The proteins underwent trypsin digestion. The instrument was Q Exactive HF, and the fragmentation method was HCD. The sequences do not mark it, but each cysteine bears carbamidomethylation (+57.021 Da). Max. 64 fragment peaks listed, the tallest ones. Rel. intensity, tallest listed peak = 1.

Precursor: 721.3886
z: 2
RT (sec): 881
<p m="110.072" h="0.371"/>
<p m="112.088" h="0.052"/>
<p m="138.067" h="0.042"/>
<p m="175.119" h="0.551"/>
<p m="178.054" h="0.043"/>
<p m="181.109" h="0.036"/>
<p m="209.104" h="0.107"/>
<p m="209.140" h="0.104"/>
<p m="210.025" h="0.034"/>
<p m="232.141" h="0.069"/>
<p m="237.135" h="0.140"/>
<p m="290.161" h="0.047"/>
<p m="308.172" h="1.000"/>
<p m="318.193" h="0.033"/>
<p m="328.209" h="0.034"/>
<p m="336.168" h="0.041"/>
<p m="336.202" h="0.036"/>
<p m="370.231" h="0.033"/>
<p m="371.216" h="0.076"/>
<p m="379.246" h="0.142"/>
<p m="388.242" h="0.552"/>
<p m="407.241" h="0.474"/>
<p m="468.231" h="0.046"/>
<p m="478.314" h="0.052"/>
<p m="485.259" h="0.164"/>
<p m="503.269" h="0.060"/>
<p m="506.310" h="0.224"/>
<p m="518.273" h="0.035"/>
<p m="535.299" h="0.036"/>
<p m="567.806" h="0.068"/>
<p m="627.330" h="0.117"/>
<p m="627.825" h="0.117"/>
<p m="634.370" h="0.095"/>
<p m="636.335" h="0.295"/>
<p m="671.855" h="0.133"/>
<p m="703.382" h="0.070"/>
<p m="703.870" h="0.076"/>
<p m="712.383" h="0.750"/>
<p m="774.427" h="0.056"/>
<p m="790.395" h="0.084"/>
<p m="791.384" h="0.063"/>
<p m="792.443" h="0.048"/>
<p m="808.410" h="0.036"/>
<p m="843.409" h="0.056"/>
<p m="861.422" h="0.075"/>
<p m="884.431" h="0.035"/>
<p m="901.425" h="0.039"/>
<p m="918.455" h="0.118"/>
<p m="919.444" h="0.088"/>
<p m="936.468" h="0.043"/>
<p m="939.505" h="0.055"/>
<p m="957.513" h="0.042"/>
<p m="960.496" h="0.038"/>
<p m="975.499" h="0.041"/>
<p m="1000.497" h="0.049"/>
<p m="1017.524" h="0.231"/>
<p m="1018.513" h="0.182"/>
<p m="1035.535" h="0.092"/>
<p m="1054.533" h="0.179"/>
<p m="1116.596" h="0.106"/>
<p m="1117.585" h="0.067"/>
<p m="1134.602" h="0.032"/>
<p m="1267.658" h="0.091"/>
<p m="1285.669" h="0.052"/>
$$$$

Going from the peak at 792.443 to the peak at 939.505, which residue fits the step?
A difference of 147.062 is observed; it matches phenylalanine (F), residue mass 147.068.

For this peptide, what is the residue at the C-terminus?
R = arginine.

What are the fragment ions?
175.119 y1+ +R; 388.242 y3+ +GR; 503.269 y4+ +N(+0.98); 808.410 y7+ +SAF; 936.468 y8+ +Q; 1035.535 y9+ +V; 518.273 y9++; 1134.602 y10+ +V; 567.806 y10++; 636.335 y11++ +H; 671.855 y12++ +A; 308.172 b3+ +VAH; 407.241 b4+ +V; 506.310 b5+ +V; 634.370 b6+ +Q; 792.443 b8+ +SA; 939.505 b9+ +F; 1054.533 b10+ +N(+0.98); 1267.658 b12+ +GR; 370.231 y3-H2O+; 371.216 y3-NH3+; 485.259 y4-H2O+; 790.395 y7-H2O+; 791.384 y7-NH3+; 918.455 y8-H2O+; 919.444 y8-NH3+; 1017.524 y9-H2O+; 1018.513 y9-NH3+; 1116.596 y10-H2O+; 1117.585 y10-NH3+; 627.330 y11-H2O++; 627.825 y11-NH3++; 290.161 b3-H2O+; 774.427 b8-H2O+; 379.246 a4+; 478.314 a5+; 712.383 prec-H2O++; 181.109 int AH-CO; 209.104 int AH; 209.140 int HV-CO; 237.135 int HV; 336.202 int HVV; 110.072 imm H; 112.088 imm R-NH3

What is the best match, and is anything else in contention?
VAHVVQSAFN(+0.98)GRR - confident, 99%

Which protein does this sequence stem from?
fructose-bisphosphate aldolase (fbaB, A0A0S4KUF4), residues 235 to 247.

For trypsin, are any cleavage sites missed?
1 in total, after R12.

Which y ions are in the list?
y1, y3, y4, y7, y8, y9, y10, y11 and y12.